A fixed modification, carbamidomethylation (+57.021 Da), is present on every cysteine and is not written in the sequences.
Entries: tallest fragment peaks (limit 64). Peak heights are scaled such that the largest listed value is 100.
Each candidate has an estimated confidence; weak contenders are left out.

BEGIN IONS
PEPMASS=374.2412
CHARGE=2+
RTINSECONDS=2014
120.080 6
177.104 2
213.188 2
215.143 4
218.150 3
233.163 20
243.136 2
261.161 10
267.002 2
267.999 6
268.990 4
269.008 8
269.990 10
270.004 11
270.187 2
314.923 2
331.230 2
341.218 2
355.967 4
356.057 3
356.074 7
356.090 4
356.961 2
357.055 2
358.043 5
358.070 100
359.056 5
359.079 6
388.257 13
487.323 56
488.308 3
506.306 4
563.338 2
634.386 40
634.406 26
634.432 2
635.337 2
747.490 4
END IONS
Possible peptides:
  IFVGLAK (confidence 98%)
Modified residues: none | Molecular formula: C37H62N8O8 | Error: -1.6 ppm | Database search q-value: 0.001 | Measured neutral mass: 746.468 Da
Labelled peaks:
  120.08 imm. F
  218.15 y2
  233.16 a2
  261.16 b2
  331.23 y3
  341.22 internal VGLA
  388.26 y4
  487.32 y5
  634.39 y6

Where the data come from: The proteins underwent trypsin digestion. The measurements were made on Orbitrap Fusion.